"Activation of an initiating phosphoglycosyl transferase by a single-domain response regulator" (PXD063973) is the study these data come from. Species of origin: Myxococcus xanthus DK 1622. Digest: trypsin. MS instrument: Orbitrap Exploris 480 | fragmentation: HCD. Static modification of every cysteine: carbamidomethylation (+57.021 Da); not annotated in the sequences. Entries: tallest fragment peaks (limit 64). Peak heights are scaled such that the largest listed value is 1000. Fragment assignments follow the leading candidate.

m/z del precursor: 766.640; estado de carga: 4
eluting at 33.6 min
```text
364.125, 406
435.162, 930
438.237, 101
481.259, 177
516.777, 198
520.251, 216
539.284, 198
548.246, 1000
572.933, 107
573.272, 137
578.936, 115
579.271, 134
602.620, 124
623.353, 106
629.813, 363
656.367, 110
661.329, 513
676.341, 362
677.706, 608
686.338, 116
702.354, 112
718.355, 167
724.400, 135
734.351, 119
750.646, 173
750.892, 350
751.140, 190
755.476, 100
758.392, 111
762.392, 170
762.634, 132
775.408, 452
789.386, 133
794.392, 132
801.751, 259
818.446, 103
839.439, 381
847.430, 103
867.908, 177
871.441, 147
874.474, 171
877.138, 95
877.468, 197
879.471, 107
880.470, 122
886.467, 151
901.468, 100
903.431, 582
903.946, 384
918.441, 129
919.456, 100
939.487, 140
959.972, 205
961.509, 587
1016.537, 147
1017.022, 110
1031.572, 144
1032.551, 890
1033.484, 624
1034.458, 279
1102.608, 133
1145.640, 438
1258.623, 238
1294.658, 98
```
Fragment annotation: 438.24: y(3); 539.28: y(4); 676.34: y(5); 775.41: y(6); 874.47: y(7); 961.51: y(8); 481.26: y(8)++; 1032.55: y(9); 516.78: y(9)++; 1145.64: y(10); 677.71: y(18)+++; 801.75: y(22)+++; 839.44: y(23)+++; 877.14: y(24)+++; 364.13: b(3); 435.16: b(4); 548.25: b(5); 661.33: b(6); 718.36: b(7); 789.39: b(8); 918.44: b(9); 1258.62: b(12); 629.81: b(12)++; 686.34: b(13)++; 794.39: b(15)++; 867.91: b(16)++; 578.94: b(16)+++; 903.43: b(17)++; 602.62: b(17)+++; 959.97: b(18)++; 758.39: y(6)-NH3; 656.37: y(12)-H2O++; 520.25: a(5); 750.65: prec-CH4SO++++; 762.39: prec-NH3++++; 702.35: PKLSEM(+15.99) internal; 579.27: b(16)+++ M+1; 750.89: prec-CH4SO++++ M+1; 751.14: prec-CH4SO++++ M+2; 877.47: y(24)+++ M+1
Candidate: (-17.03)-QHDALLGAEDPKLSEM(+15.99)ALLASVVHTYQK
Estimated confidence: high, 99%
Other contenders: -
Modifications: cyclisation to pyroglutamate on the N-terminus and oxidation on M16; Elemental formula: C135H215N35O44S; Theoretical neutral mass: 3062.5383 Da; Share of listed intensity explained: 76%; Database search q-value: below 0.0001; Protein match: Propionyl-CoA carboxylase, alpha subunit (pccA, Q1DDA2); Residues: 445-472; Measured neutral mass: 3062.531 Da